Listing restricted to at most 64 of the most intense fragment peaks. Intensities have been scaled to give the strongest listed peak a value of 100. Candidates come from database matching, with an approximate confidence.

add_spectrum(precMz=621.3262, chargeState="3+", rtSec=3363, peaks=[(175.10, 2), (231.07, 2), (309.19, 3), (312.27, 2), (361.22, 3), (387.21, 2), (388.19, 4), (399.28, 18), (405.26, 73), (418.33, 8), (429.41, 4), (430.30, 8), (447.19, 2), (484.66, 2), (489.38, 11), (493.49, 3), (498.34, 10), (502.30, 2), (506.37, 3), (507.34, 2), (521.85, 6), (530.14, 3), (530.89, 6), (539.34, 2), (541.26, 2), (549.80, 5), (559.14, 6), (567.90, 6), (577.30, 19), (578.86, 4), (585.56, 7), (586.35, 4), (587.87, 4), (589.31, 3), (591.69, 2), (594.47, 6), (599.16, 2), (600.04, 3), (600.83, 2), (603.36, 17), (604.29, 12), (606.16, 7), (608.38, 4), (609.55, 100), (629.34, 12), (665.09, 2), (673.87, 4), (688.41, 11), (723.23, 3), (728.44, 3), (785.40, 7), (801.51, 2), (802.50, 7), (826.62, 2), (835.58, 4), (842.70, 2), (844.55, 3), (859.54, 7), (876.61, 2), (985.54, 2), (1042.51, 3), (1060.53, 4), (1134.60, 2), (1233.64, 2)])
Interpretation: [TMTpro]-LAQANGW[Dioxidation]GVMVSHR
Confidence: 0.90
Calculated monoisotopic mass: 1860.9589 Da; Mass error: -1.2 ppm; Backbone bonds with an ion: 12 of 13; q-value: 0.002; Taxon: Homo sapiens; Observed mass: 1860.957 Da; Stretches of unproven order: Q3-A4
Identified fragments: 399.28 = y3 | 629.34 = y5 | 688.41 = b4 | 489.38 = b2 | 498.34 = y4 | 430.30 = b6²⁺ | 418.33 = b1 | 785.40 = y7 | 802.50 = b5 | 859.54 = b6 | 567.90 = b8²⁺ | 673.87 = b10-H2O²⁺ | 587.87 = y10²⁺ | 608.38 = b9-H2O²⁺ | 1060.53 = y9 | 728.44 = y6 | 1042.51 = y9-H2O | 844.55 = b13²⁺ | 312.27 = y2 | 175.10 = y1 | 539.34 = b7²⁺ | 1233.64 = b9 | 1134.60 = b8

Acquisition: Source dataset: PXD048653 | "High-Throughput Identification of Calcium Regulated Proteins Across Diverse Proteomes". Organism: Homo sapiens. Experimental condition: strain: HEK293T; material: cell lysate, soluble fraction after heating; treatment: thermal gradient 42-62 °C (PISA); fraction: 2. Proteins were cut into peptides with trypsin. Mass spectrometer: Orbitrap Eclipse. Fragmentation method: CID. Expect fragment mass errors of up to 0.5 m/z.